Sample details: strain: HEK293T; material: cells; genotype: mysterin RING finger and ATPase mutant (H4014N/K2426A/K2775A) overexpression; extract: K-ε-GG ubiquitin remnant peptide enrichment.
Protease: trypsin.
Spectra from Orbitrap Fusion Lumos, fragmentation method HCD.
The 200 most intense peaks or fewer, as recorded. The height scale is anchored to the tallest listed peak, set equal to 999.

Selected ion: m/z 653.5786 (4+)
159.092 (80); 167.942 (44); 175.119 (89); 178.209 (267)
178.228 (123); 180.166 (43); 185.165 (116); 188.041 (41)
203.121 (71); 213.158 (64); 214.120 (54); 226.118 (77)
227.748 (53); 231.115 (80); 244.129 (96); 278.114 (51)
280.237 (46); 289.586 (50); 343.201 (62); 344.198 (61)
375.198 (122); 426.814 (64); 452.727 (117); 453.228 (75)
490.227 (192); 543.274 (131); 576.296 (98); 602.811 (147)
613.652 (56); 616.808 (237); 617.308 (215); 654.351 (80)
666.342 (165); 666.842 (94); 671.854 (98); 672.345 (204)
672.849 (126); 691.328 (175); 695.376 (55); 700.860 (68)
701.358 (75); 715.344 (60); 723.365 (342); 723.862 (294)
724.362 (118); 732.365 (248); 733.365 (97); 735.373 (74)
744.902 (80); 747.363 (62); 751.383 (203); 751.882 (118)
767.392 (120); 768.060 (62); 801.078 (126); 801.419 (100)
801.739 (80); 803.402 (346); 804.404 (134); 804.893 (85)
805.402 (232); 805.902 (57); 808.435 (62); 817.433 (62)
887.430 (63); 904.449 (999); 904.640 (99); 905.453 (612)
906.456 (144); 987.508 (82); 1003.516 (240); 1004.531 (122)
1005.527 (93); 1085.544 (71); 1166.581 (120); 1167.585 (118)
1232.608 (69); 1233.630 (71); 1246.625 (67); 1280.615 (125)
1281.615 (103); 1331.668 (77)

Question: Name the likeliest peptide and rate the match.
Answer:
1. DKVAGHSLGYGFVNYVTAK(gg)DAER (99%)

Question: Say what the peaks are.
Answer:
m/z 175.119: y1
m/z 214.120: internal VN
m/z 226.118: b2-H2O
m/z 244.129: b2
m/z 278.114: internal NY
m/z 343.201: b3
m/z 375.198: y3
m/z 452.727: y7++
m/z 453.228: y7++ isotope
m/z 490.227: y4
m/z 543.274: b11++
m/z 616.808: b12++
m/z 617.308: b12++ isotope
m/z 666.342: b13++
m/z 666.842: b13++ isotope
m/z 715.344: y5-NH3
m/z 723.365: b14++
m/z 723.862: b14++ isotope
m/z 724.362: b14++ 2nd isotope
m/z 732.365: y5
m/z 733.365: y5 isotope
m/z 803.402: y6
m/z 804.404: y6 isotope
m/z 804.893: b15++
m/z 808.435: b8
m/z 887.430: y7-NH3
m/z 904.449: y7
m/z 905.453: y7 isotope
m/z 906.456: y7 2nd isotope
m/z 1003.516: y8
m/z 1085.544: b11
m/z 1166.581: y9
m/z 1167.585: y9 isotope
m/z 1232.608: b12
m/z 1280.615: y10
m/z 1281.615: y10 isotope
m/z 1331.668: b13

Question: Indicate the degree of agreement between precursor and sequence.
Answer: The error is +1.0 ppm relative to the theoretical m/z of 653.5779.